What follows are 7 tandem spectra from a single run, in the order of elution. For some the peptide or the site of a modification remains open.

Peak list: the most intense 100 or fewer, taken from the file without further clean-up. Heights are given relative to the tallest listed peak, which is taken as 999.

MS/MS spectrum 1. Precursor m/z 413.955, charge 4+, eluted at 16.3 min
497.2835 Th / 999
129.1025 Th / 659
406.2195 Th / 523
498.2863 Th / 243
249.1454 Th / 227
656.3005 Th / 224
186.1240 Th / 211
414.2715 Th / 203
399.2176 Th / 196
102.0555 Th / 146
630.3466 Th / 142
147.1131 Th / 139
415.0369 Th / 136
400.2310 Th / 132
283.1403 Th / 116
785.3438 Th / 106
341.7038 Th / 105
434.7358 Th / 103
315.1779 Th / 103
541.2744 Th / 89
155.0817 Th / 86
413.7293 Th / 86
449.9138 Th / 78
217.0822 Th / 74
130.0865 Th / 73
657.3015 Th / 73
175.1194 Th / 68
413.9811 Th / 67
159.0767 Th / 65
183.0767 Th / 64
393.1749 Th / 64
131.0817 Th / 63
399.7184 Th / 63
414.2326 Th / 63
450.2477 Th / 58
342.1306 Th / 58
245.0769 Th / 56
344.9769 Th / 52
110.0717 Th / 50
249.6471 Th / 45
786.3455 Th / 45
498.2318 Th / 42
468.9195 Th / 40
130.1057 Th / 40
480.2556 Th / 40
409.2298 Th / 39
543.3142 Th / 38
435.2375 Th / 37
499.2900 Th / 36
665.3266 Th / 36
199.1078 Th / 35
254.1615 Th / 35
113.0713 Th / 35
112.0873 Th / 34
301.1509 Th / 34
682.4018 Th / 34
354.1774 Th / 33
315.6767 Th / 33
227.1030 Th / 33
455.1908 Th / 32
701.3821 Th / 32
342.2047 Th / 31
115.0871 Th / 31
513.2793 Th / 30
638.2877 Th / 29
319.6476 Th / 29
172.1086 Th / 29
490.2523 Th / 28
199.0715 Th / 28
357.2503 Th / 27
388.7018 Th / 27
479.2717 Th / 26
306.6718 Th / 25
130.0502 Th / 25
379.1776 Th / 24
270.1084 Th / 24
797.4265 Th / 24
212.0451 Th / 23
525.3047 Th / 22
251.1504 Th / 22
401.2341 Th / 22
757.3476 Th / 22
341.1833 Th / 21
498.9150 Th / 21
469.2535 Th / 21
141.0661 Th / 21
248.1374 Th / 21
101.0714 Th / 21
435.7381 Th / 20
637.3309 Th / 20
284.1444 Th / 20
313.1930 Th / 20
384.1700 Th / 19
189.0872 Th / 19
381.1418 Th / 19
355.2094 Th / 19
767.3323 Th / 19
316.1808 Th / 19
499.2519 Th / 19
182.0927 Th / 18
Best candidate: GTRPEDEADGKPPQR, 0.99
What each peak is: 101.0714: imm. Q, 102.0555: imm. E, 112.0873: imm. R-NH3, 131.0817: a2, 141.0661: b2-H2O, 159.0767: b2, 175.1194: y1, 186.1240: internal GK, 199.1078: internal PE-CO, 217.0822: internal ED-CO, 227.1030: internal PE, 245.0769: internal ED, 249.1454: y4^2, 249.6471: y4^2 13C, 254.1615: internal RP, 301.1509: internal DGK, 313.1930: y5^2, 315.1779: b3, 316.1808: b3 13C, 319.6476: b6-H2O^2, 341.7038: y6^2, 342.1306: internal PED, 342.2047: y6^2 13C, 355.2094: internal TRP, 384.1700: b7-H2O^2, 393.1749: b7^2, 399.2176: y7^2, 399.7184: y7^2 13C, 400.2310: y3, 401.2341: y3 13C, 434.7358: y8^2, 435.2375: y8^2 13C, 435.7381: y8^2 13C2, 479.2717: y4-H2O, 480.2556: y4-NH3, 490.2523: y9-H2O^2, 497.2835: y4, 498.2318: internal RPED, 498.2863: y4 13C, 498.9150: y13^3, 499.2519: y13^3 13C, 499.2900: y4 13C2, 513.2793: a5, 541.2744: b5, 638.2877: b6-H2O, 656.3005: b6, 657.3015: b6 13C, 682.4018: y6, 757.3476: a7, 767.3323: b7-H2O, 785.3438: b7, 786.3455: b7 13C, 797.4265: y7

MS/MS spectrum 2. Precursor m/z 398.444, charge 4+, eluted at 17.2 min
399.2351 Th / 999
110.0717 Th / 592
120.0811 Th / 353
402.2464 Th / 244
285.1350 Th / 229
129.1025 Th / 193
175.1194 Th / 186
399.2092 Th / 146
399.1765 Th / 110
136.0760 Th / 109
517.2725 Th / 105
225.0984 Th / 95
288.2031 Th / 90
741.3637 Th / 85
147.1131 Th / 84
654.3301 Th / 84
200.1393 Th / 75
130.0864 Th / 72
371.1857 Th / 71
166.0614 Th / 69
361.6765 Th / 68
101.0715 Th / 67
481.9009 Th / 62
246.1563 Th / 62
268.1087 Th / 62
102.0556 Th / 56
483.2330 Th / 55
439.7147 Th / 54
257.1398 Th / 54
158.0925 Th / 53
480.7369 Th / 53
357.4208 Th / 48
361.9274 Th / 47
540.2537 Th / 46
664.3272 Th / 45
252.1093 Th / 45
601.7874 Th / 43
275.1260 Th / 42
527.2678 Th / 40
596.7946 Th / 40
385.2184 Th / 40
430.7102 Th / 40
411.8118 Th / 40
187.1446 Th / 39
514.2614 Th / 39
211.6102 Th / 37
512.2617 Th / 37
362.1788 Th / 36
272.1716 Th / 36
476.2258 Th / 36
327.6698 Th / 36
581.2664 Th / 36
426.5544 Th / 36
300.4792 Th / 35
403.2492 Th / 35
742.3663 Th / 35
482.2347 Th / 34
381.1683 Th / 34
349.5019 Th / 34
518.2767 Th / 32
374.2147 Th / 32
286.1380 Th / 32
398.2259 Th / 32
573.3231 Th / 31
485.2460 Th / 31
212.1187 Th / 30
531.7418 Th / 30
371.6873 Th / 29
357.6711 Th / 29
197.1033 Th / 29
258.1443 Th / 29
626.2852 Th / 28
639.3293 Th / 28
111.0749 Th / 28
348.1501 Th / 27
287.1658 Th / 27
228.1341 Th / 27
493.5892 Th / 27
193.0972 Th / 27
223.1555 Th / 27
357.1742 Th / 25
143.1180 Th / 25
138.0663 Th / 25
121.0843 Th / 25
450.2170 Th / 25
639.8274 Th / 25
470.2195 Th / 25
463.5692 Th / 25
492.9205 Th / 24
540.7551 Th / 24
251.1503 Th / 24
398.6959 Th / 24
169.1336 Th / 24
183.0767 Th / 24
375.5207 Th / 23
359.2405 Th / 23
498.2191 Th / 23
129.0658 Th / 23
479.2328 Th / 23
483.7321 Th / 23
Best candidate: FHNLNSHSHN[Deamidated]NLR, 0.95
What each peak is: 110.0717: imm. H, 111.0749: imm. H 13C, 120.0811: imm. F, 121.0843: imm. F 13C, 158.0925: y1-NH3, 175.1194: y1, 197.1033: internal SH-CO, 200.1393: internal NL-CO, 225.0984: internal SH, 228.1341: internal NL, 252.1093: internal HN, 257.1398: a2, 285.1350: b2, 286.1380: b2 13C, 288.2031: y2, 327.6698: y5^2, 357.1742: b6^2, 361.6765: y12^4, 361.9274: y12^4 13C, 362.1788: y12^4 13C2, 371.1857: y6^2, 371.6873: y6^2 13C, 381.1683: b3-H2O, 385.2184: y3-NH3, 402.2464: y3, 403.2492: y3 13C, 430.7102: y7-H2O^2, 439.7147: y7^2, 479.2328: internal HNLN, 481.9009: y12^3, 482.2347: y12^3 13C, 483.2330: y8^2, 483.7321: y8^2 13C, 512.2617: b4, 517.2725: y4, 518.2767: y4 13C, 531.7418: y9-NH3^2, 540.2537: y9^2, 540.7551: y9^2 13C, 596.7946: y10^2, 654.3301: y5, 741.3637: y6, 742.3663: y6 13C

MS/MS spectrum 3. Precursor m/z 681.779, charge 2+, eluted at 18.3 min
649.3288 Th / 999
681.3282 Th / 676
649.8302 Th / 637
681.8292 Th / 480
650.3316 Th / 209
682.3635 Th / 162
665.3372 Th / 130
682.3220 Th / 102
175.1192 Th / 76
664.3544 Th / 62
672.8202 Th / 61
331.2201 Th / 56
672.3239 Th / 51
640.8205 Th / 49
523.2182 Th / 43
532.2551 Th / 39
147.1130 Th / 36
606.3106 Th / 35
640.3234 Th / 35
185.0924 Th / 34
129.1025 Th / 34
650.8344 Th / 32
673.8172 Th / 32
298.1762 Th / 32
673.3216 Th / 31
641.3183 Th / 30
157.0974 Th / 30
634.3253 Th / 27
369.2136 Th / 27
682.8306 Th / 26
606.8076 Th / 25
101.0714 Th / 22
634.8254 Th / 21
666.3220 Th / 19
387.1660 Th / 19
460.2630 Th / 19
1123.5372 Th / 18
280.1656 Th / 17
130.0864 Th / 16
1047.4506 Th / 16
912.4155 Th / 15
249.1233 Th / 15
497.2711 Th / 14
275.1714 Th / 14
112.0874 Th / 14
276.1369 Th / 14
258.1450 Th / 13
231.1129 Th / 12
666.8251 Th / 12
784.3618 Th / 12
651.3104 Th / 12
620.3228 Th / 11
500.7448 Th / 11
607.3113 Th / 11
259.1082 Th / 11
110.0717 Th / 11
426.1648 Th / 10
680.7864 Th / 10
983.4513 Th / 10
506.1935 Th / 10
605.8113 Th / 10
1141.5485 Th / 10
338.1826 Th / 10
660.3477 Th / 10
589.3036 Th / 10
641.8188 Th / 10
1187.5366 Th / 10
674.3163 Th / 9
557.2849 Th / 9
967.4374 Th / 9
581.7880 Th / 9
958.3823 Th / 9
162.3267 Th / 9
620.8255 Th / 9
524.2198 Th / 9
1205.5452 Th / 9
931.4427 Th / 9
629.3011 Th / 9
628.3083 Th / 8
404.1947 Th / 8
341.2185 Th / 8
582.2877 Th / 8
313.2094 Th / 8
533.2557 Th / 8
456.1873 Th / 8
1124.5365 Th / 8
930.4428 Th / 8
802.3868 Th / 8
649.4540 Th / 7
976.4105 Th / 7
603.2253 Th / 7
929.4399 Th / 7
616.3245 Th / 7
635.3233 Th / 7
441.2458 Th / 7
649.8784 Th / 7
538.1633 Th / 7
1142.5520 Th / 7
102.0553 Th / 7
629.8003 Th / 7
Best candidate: EFQC[Carbamidomethyl]M[Oxidation]KPC[Trioxidation]QK, 0.40
What each peak is: 101.0714: imm. Q, 102.0553: a1, 129.1025: y1-H2O, 130.0864: y1-NH3, 147.1130: y1, 249.1233: a2, 258.1450: y2-NH3, 259.1082: b2-H2O, 275.1714: y2, 387.1660: b3-H2O, 426.1648: y3, 506.1935: y4-NH3, 523.2182: y4, 524.2198: y4 13C, 651.3104: y5, 958.3823: y7

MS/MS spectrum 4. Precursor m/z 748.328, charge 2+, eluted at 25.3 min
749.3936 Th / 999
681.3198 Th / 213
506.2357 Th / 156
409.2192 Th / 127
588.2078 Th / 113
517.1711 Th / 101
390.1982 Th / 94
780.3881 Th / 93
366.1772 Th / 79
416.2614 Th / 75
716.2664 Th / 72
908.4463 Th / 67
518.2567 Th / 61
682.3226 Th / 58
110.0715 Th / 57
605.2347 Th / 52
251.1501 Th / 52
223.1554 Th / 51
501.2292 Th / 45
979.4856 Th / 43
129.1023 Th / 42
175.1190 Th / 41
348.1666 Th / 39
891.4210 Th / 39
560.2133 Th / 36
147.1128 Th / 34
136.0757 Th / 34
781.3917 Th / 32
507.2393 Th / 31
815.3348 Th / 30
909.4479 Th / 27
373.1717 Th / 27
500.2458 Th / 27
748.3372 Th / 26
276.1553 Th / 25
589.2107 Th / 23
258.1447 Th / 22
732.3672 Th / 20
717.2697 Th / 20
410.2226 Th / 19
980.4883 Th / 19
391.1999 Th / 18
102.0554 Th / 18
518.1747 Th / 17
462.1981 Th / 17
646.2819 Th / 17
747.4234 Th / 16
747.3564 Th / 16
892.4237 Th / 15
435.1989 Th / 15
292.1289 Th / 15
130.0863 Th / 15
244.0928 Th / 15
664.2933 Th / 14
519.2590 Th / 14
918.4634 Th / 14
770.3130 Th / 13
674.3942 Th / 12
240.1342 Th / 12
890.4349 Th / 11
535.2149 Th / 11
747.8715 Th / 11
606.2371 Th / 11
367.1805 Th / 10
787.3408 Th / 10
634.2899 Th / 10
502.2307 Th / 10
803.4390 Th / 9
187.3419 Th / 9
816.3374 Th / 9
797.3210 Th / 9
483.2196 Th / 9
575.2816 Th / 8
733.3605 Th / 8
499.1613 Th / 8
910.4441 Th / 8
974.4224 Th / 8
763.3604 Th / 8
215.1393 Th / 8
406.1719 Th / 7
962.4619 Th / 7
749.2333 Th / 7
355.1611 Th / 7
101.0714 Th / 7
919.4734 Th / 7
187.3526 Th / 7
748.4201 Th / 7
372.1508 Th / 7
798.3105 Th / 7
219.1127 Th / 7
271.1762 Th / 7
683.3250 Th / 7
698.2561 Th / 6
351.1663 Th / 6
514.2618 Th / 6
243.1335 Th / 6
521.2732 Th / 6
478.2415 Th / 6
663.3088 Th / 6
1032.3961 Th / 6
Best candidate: HIDC[Trioxidation]AQVYQNEK, 0.90
What each peak is: 101.0714: imm. Q, 102.0554: imm. E, 110.0715: imm. H, 129.1023: y1-H2O, 130.0863: y1-NH3, 136.0757: imm. Y, 147.1128: y1, 223.1554: a2, 244.0928: internal NE, 251.1501: b2, 258.1447: y2-H2O, 276.1553: y2, 292.1289: internal YQ, 348.1666: b3-H2O, 366.1772: b3, 367.1805: b3 13C, 372.1508: internal QNE, 373.1717: y3-NH3, 390.1982: y3, 391.1999: internal QVY, 406.1719: internal YQN, 499.1613: b4-H2O, 500.2458: y4-H2O, 501.2292: y4-NH3, 502.2307: y4-NH3 13C, 517.1711: b4, 518.1747: b4 13C, 518.2567: y4, 519.2590: internal QVYQ, 535.2149: internal YQNE, 560.2133: a5, 588.2078: b5, 589.2107: b5 13C, 663.3088: y5-H2O, 664.2933: y5-NH3, 681.3198: y5, 682.3226: y5 13C, 683.3250: y5 13C2, 698.2561: b6-H2O, 716.2664: b6, 717.2697: b6 13C, 763.3604: y6-NH3, 780.3881: y6, 781.3917: y6 13C, 787.3408: a7, 797.3210: b7-H2O, 798.3105: b7-NH3, 815.3348: b7, 816.3374: b7 13C, 890.4349: y7-H2O, 891.4210: y7-NH3, 892.4237: y7-NH3 13C, 908.4463: y7, 909.4479: y7 13C, 910.4441: y7 13C2, 962.4619: y8-NH3, 979.4856: y8, 980.4883: y8 13C

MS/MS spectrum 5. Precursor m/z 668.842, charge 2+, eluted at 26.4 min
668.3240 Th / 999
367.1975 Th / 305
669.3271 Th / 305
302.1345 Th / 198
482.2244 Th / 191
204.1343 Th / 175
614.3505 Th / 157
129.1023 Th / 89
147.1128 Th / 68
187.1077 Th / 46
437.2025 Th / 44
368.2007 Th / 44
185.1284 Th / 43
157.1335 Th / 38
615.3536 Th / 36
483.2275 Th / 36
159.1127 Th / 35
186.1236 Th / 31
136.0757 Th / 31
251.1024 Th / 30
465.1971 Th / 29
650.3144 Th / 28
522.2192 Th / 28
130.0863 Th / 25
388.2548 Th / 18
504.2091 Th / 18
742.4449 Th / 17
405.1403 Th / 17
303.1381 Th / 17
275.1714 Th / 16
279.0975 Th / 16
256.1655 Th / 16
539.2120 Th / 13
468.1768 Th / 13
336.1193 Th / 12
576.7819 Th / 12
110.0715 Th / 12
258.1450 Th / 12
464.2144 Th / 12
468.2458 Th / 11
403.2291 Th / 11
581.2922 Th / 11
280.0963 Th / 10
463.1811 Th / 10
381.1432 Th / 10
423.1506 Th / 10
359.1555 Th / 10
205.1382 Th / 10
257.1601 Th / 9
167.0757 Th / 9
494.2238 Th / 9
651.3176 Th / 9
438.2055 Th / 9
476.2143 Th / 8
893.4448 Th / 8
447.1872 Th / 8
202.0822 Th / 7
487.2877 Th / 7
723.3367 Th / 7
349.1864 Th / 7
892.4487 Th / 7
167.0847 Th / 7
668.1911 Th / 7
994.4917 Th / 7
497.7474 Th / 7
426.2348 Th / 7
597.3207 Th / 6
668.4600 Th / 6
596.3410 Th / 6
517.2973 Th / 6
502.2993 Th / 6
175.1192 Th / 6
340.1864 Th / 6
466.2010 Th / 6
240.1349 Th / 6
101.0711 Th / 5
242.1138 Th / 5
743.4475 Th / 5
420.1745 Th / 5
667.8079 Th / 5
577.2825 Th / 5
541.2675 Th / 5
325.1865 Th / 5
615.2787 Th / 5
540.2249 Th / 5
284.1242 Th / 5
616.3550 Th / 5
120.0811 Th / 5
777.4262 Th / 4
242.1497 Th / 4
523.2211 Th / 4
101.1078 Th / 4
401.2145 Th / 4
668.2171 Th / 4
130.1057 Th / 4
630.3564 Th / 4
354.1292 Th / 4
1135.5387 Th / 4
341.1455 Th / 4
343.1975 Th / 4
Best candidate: ALASTC[Trioxidation]KPELQK, 0.90
What each peak is: 101.0711: imm. Q, 101.1078: imm. K, 129.1023: y1-H2O, 130.0863: y1-NH3, 130.1057: y1-H2O 13C, 147.1128: y1, 157.1335: a2, 185.1284: b2, 256.1655: b3, 257.1601: y2-H2O, 258.1450: y2-NH3, 275.1714: y2, 325.1865: b4-H2O, 340.1864: internal PEL, 343.1975: b4, 381.1432: internal TC[Trioxidation]K, 388.2548: y3, 426.2348: b5-H2O, 468.1768: internal STC[Trioxidation]K, 468.2458: internal PELQ, 497.7474: y8^2, 517.2973: y4, 541.2675: y9^2, 576.7819: y10^2, 577.2825: y10^2 13C, 596.3410: y5-H2O, 597.3207: y5-NH3, 614.3505: y5, 615.3536: y5 13C, 616.3550: y5 13C2, 723.3367: b7, 742.4449: y6, 743.4475: y6 13C, 893.4448: y7, 994.4917: y8, 1135.5387: y10-NH3

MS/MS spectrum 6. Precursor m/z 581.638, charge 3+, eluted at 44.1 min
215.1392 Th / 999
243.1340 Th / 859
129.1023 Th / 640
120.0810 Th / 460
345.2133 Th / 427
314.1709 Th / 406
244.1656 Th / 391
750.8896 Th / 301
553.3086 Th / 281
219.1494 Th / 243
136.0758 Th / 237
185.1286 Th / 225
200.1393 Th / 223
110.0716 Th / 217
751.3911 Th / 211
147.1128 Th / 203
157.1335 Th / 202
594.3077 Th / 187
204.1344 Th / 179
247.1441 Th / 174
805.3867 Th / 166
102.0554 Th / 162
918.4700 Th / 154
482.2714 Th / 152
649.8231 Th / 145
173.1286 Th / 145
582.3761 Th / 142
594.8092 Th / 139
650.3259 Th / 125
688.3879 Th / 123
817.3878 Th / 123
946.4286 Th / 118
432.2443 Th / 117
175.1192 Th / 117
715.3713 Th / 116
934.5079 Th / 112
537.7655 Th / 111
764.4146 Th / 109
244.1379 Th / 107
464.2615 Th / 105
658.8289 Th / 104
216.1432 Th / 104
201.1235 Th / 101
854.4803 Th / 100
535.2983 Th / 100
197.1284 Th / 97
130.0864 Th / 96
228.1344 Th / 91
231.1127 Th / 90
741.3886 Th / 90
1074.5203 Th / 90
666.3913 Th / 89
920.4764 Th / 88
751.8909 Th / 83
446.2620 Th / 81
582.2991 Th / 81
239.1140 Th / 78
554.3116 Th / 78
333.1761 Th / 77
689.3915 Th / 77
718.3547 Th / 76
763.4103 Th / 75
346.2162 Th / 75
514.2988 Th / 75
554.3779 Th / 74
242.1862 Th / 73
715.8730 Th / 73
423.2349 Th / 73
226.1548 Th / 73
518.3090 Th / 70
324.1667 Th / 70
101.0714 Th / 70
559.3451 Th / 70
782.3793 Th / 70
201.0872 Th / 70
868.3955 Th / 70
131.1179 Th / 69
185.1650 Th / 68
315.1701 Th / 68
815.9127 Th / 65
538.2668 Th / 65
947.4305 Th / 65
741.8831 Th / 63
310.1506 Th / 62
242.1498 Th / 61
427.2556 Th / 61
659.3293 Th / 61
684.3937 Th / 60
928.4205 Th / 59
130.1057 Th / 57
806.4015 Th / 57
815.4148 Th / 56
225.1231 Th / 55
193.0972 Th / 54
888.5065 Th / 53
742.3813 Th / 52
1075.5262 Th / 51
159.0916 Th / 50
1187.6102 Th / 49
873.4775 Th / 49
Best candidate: LEALELKEC[Trioxidation]LAHTPK, 0.90
What each peak is: 102.0554: imm. E, 110.0716: imm. H, 129.1023: y1-H2O, 130.0864: y1-NH3, 130.1057: y1-H2O 13C, 147.1128: y1, 157.1335: internal AL-CO, 185.1286: internal AL, 201.0872: internal EA, 215.1392: a2, 216.1432: a2 13C, 225.1231: b2-H2O, 226.1548: y2-H2O, 239.1140: internal HT, 242.1862: internal LK, 243.1340: b2, 244.1379: b2 13C, 244.1656: y2, 310.1506: internal AHT, 314.1709: b3, 345.2133: y3, 346.2162: y3 13C, 423.2349: internal LAHT, 427.2556: b4, 464.2615: y4-H2O, 482.2714: y4, 535.2983: y5-H2O, 537.7655: y9^2, 538.2668: y9^2 13C, 553.3086: y5, 554.3116: y5 13C, 594.3077: y10^2, 594.8092: y10^2 13C, 649.8231: y11-H2O^2, 650.3259: y11-H2O^2 13C, 658.8289: y11^2, 659.3293: y11^2 13C, 666.3913: y6, 715.3713: y12^2, 715.8730: y12^2 13C, 750.8896: y13^2, 751.3911: y13^2 13C, 751.8909: y13^2 13C2, 806.4015: y14-H2O^2, 815.4148: y14^2, 815.9127: y14^2 13C, 817.3878: y7, 928.4205: y8-H2O, 946.4286: y8, 947.4305: y8 13C, 1074.5203: y9, 1075.5262: y9 13C, 1187.6102: y10

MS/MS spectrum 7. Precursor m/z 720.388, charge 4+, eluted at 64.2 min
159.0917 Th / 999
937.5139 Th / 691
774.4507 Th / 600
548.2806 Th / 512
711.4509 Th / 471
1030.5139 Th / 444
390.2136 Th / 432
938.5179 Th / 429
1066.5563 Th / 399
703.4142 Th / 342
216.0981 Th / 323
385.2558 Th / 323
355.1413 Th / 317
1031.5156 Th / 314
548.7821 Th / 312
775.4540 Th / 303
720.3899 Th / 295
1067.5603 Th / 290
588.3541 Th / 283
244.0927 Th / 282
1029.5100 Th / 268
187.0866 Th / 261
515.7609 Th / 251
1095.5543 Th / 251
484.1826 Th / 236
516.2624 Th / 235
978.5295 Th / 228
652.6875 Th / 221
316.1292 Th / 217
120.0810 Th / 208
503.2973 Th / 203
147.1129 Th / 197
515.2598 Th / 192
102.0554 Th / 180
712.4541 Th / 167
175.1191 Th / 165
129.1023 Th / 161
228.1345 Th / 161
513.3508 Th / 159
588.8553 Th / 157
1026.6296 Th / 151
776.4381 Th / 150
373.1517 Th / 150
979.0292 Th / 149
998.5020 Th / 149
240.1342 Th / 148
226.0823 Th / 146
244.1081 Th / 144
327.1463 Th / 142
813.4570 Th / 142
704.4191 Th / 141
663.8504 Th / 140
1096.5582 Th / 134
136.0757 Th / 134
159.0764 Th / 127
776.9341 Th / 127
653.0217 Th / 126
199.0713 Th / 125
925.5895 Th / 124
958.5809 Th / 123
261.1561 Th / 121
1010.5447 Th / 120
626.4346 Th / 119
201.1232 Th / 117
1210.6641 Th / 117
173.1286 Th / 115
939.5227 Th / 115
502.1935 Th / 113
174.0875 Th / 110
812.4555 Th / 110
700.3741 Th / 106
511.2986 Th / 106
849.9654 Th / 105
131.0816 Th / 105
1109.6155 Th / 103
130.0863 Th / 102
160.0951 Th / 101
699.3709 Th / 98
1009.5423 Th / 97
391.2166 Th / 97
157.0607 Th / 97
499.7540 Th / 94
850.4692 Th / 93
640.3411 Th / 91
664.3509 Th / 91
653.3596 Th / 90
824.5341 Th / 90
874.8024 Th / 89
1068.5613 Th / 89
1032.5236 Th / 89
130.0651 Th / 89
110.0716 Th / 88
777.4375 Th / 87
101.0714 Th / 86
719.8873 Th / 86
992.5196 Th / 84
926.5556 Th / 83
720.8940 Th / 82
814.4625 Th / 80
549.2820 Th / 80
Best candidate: GTVTEM[Oxidation]AVHVATILLC[Trioxidation]GHNQILKPLR, 0.40
What each peak is: 101.0714: imm. Q, 102.0554: imm. E, 110.0716: imm. H, 131.0816: a2, 159.0764: b2, 175.1191: y1, 240.1342: b3-H2O, 385.2558: y3, 513.3508: y4, 588.3541: y10^2, 588.8553: y10^2 13C, 626.4346: y5, 720.3899: prec^4

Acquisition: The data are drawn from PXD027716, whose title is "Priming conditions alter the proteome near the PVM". The biological source of the sample is Mus musculus. The digesting enzyme was trypsin. Spectra were recorded on Q Exactive HF using HCD fragmentation.